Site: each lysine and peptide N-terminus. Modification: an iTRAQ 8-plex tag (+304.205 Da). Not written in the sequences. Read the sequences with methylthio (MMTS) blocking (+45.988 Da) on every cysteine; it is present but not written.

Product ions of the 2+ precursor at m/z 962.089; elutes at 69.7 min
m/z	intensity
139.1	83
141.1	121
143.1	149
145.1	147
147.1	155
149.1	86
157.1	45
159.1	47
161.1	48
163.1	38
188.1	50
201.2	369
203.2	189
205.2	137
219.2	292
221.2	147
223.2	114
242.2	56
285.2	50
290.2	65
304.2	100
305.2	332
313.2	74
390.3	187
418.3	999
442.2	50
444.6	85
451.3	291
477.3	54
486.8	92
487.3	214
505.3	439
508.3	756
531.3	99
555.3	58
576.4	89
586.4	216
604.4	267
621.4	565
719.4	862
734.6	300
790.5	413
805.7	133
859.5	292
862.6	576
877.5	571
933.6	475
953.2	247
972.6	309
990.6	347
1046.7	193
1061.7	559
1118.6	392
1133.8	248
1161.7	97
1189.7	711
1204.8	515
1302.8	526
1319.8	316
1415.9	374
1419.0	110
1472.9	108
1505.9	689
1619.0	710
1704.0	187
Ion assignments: 451.3 -> y(1) +K, 508.3 -> y(2) +G, 621.4 -> y(3) +I, 734.6 -> y(4) +I, 805.7 -> y(5) +A, 862.6 -> y(6) +G, 933.6 -> y(7) +A, 1046.7 -> y(8) +L, 1133.8 -> y(9) +S, 1204.8 -> y(10) +A, 1319.8 -> y(11) +D, 1419.0 -> y(12) +V, 1505.9 -> y(13) +S, 418.3 -> b(1) +I, 505.3 -> b(2) +S, 604.4 -> b(3) +V, 719.4 -> b(4) +D, 790.5 -> b(5) +A, 877.5 -> b(6) +S, 990.6 -> b(7) +L, 1061.7 -> b(8) +A, 1118.6 -> b(9) +G, 1189.7 -> b(10) +A, 1302.8 -> b(11) +I, 1415.9 -> b(12) +I, 1472.9 -> b(13) +G, 487.3 -> b(2)-H2O, 586.4 -> b(3)-H2O, 859.5 -> b(6)-H2O, 972.6 -> b(7)-H2O, 390.3 -> a(1), 477.3 -> a(2), 576.4 -> a(3), 1161.7 -> a(10), 953.2 -> parent-H2O 2+
Likeliest peptide: ISVDASLAGAIIGK (near certain)
Modified residues: only the fixed ones | Molecular formula: C72[13C]14H151N21[15N]2O25 | Theoretical neutral mass: 1922.1662 Da | Backbone bonds with an ion: 13 of 13 | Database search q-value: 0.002 | Observed mass: 1922.163 Da | Stretches of unproven order: none

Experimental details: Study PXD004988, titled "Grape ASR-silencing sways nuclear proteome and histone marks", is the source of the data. The sample derives from Vitis vinifera. Nuclei isolated; sequential NaCl, H2SO4 and SDS nuclear protein extraction; trypsin digestion; iTRAQ 8-plex labelling; SCX fractionation into 8 master fractions; nano-LC C18 on LTQ-Orbitrap Velos with CID and HCD data-dependent acquisition. Experimental condition: strain: 41B embryogenic cell line; material: nuclei of embryogenic suspension cells; medium: half-strength MS medium with glycerol, maltose and naphthoxyacetic acid; extract: NaCl fraction (nucleosolic proteins); itraq mix: wild type (4 channels) and VvMSA-RNAi (4 channels). The protein sample was treated with trypsin for digestion. Instrument: LTQ Orbitrap Velos. Fragment masses are of low resolution, good to about 0.5 m/z.